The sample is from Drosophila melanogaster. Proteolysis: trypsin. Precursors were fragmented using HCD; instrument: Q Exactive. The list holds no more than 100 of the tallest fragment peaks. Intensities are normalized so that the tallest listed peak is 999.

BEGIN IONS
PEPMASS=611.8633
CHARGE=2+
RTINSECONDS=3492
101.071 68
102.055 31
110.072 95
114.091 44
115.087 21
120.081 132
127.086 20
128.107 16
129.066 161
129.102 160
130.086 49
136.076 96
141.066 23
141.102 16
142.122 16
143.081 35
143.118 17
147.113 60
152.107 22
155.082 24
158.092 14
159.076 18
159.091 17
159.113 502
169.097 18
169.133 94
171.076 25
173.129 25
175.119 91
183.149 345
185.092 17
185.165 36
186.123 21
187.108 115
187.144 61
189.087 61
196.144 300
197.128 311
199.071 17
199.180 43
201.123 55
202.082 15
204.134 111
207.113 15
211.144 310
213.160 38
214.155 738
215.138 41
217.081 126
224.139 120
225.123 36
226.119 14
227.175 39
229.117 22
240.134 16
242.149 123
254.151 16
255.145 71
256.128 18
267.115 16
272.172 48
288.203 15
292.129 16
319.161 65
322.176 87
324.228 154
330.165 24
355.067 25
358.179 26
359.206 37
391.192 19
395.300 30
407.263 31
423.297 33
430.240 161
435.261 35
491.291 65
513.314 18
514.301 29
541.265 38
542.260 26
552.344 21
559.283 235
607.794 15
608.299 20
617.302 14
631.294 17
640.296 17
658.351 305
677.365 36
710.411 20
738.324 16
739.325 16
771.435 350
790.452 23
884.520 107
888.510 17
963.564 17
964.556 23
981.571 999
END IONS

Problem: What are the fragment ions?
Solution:
a1 101.071
immonium E 102.055
internal-AS-H2O 141.066
y1-NH3 158.092
internal-AS 159.076
y1 175.119
internal-IP-CO 183.149
internal-SP 185.092
internal-LV-CO 185.165
internal-LL-CO 199.180
internal-VE-CO 201.123
internal-IP 211.144
internal-LV 213.160
a2 214.155
b2-H2O 224.139
b2-NH3 225.123
internal-LL 227.175
internal-VE 229.117
b2 242.149
y2-NH3 255.145
internal-ASP 256.128
y2 272.172
b3-NH3 322.176
internal-IPL 324.228
y3 359.206
internal-PLLV 423.297
y4 430.240
b4-NH3 435.261
y9++ 491.291
y5-NH3 542.260
y5 559.283
y6 658.351
y7 771.435
y8 884.520
y9-H2O 963.564
y9 981.571

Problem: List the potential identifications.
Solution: QIPLLVEASPR (confidence 0.99)

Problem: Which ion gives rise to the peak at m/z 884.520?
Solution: m/z 884.520 is assigned as y8, that is, the last 8 residues (LLVEASPR), charge 1+.